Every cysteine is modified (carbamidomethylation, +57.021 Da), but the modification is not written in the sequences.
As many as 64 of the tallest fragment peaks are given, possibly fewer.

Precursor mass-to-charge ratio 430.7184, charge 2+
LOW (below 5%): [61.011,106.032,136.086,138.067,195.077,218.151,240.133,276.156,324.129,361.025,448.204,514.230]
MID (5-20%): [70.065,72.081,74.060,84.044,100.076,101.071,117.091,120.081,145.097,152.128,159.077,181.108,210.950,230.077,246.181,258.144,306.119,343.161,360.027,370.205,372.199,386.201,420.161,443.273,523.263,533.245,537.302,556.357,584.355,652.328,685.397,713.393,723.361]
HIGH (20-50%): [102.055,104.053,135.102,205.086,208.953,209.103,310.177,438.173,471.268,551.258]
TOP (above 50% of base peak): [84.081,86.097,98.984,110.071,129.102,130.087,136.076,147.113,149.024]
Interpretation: HAN(deam)NLYK [99%]
Mods: deamidation on N3
Mass error: +4.0 ppm
Explained intensity: 59%
Taxon: Helicobacter pylori
Identified fragments: 84.081 immonium K-NH3; 86.097 immonium L/I; 110.071 immonium H; 129.102 y1-H2O+; 130.087 y1-NH3+; 136.076 immonium Y; 147.113 y1+; 181.108 a2+; 209.103 b2+; 230.077 int N(deam)N; 306.119 b3-H2O+; 310.177 y2+; 324.129 b3+; 343.161 int N(deam)NL; 420.161 b4-H2O+; 438.173 b4+; 523.263 a5+; 533.245 b5-H2O+; 537.302 y4+; 551.258 b5+; 652.328 y5+; 723.361 y6+

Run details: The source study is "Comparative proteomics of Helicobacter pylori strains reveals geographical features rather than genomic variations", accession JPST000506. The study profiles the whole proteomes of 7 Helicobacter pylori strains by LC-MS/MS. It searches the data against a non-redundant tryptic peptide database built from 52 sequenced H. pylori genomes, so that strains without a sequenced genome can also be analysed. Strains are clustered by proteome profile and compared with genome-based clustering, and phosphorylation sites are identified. Sample conditions: organism: Helicobacter pylori. Digestion enzyme: trypsin.